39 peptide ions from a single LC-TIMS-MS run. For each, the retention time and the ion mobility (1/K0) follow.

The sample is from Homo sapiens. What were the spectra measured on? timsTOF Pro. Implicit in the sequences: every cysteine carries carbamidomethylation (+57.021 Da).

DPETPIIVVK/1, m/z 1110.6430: 54.6 min, 1/K0 1.263
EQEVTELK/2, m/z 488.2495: 24.8 min, 1/K0 0.844
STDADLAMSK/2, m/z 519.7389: 26.7 min, 1/K0 0.843
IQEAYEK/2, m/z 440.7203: 16.1 min, 1/K0 0.797
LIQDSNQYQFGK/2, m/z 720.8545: 41.0 min, 1/K0 0.999
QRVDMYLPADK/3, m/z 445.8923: 39.1 min, 1/K0 0.796
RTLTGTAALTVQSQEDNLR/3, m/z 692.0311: 46.9 min, 1/K0 0.983
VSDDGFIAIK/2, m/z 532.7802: 51.6 min, 1/K0 0.870
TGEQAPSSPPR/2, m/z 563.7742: 18.9 min, 1/K0 0.865
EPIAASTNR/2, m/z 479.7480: 17.6 min, 1/K0 0.822
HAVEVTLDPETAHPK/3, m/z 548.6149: 33.6 min, 1/K0 0.872
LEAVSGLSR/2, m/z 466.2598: 34.1 min, 1/K0 0.818
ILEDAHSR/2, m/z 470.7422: 13.4 min, 1/K0 0.815
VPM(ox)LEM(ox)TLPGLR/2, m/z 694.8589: 62.9 min, 1/K0 0.985
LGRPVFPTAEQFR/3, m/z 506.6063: 51.5 min, 1/K0 0.786
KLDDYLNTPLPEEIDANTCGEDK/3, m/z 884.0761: 69.6 min, 1/K0 0.990
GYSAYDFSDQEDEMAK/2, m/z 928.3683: 52.6 min, 1/K0 1.084
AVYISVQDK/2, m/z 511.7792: 35.5 min, 1/K0 0.862
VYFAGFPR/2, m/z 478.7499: 55.7 min, 1/K0 0.832
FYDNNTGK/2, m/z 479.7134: 15.5 min, 1/K0 0.808
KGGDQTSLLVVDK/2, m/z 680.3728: 36.6 min, 1/K0 0.975
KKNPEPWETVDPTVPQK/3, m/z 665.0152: 42.2 min, 1/K0 0.886
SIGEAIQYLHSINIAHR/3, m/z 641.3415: 67.2 min, 1/K0 0.890
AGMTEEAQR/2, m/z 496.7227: 14.2 min, 1/K0 0.810
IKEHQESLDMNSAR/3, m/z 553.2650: 22.1 min, 1/K0 0.817
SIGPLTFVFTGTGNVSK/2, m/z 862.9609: 85.8 min, 1/K0 1.077
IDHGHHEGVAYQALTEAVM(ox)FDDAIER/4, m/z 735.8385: 74.9 min, 1/K0 0.840
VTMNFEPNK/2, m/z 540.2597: 38.0 min, 1/K0 0.857
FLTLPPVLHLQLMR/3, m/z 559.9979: 92.8 min, 1/K0 0.837
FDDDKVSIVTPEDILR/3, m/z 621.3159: 74.4 min, 1/K0 0.827
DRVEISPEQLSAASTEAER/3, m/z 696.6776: 52.1 min, 1/K0 0.888
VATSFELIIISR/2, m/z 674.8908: 79.7 min, 1/K0 0.972
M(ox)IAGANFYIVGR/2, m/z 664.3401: 59.9 min, 1/K0 0.960
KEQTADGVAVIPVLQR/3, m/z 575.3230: 56.2 min, 1/K0 0.900
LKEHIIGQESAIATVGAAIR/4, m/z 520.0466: 55.7 min, 1/K0 0.848
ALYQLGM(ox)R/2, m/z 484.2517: 36.9 min, 1/K0 0.822
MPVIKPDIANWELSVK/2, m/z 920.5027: 75.4 min, 1/K0 1.136
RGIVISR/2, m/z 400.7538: 18.1 min, 1/K0 0.772
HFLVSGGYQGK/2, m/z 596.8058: 30.8 min, 1/K0 0.907